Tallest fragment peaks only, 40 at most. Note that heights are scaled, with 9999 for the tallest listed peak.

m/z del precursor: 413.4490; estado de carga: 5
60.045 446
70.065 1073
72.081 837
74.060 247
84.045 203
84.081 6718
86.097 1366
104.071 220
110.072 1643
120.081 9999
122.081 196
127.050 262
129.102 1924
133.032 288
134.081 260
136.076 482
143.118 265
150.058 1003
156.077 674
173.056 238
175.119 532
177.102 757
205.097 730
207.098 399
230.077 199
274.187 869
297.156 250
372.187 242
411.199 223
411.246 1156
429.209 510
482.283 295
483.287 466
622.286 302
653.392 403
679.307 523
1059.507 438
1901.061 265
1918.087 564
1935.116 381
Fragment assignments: 175.119: y1 +R, 274.187: y2 +V, 411.246: y3 +H, 1935.116: y15, 129.102: b2 2+ +KK, 1918.087: y15-NH3, 411.199: SSHV internal, 60.045: immonium S, 72.081: immonium V, 84.081: immonium K-NH3, 86.097: immonium L/I, 110.072: immonium H, 120.081: immonium F
First choice: KKLRLFFRKFNSSHVR
Estimated confidence: good
Competing matches: -
Modified residues: none | Error: +1.0 ppm | Cleavages seen: 5 of 15 | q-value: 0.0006 | Organism: Homo sapiens | Measured neutral mass: 2062.209 Da | Residues the ladder does not order: L3-S13

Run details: The study's record names Homo sapiens and Human immunodeficiency virus 1. Conditions of this sample: strain: CD4.221-C*12:02; material: B lymphoblastoid cells; treatment: HIV-1 NL4-3 PolV472A infection; genotype: virus Pol V472A mutant; time: 3 days post infection; extract: HLA class I peptides (W6/32 immunoprecipitation); fraction: even fraction pool. Data were acquired on peptides that had not been treated with a protease. Instrument: Q Exactive HF.